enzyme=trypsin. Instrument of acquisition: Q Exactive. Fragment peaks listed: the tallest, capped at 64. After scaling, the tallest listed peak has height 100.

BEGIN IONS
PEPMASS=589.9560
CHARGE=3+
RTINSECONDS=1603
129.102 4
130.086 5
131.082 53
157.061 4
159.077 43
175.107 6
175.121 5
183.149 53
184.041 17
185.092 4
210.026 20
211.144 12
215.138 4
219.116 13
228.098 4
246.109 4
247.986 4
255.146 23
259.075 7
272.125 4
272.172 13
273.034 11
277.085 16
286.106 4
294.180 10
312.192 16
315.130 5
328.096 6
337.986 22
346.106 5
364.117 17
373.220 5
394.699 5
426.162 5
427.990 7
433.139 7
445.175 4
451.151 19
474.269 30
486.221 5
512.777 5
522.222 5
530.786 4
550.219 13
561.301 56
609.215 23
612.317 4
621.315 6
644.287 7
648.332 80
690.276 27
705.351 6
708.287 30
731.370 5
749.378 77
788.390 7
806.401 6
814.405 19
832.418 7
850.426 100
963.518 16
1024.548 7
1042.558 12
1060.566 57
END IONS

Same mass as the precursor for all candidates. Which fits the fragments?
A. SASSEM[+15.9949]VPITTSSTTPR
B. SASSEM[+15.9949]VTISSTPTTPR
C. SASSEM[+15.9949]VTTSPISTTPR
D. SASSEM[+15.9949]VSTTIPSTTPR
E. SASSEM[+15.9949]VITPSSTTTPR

A; SASSEM[+15.9949]VPITTSSTTPR.

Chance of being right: 99%
Ions assigned: 175.12 is y1, 272.17 is y2, 373.22 is y3, 474.27 is y4, 561.30 is y5, 648.33 is y6, 749.38 is y7, 850.43 is y8, 963.52 is y9, 1060.57 is y10, 530.79 is y10(2+), 159.08 is b2, 246.11 is b3, 609.22 is b6, 708.29 is b7, 255.15 is y2-17, 731.37 is y7-18, 832.42 is y8-18, 1042.56 is y10-18, 228.10 is b3-18, 315.13 is b4-18, 644.29 is b7-64, 690.28 is b7-18, 131.08 is a2, 183.15 is int. PI-28, 211.14 is int. PI, 215.14 is int. IT, 259.08 is int. EM[+15.9949]-18, 277.09 is int. EM[+15.9949], 294.18 is int. PIT-18, 312.19 is int. PIT, 346.11 is int. SEM[+15.9949]-18, 364.12 is int. SEM[+15.9949], 451.15 is int. SSEM[+15.9949]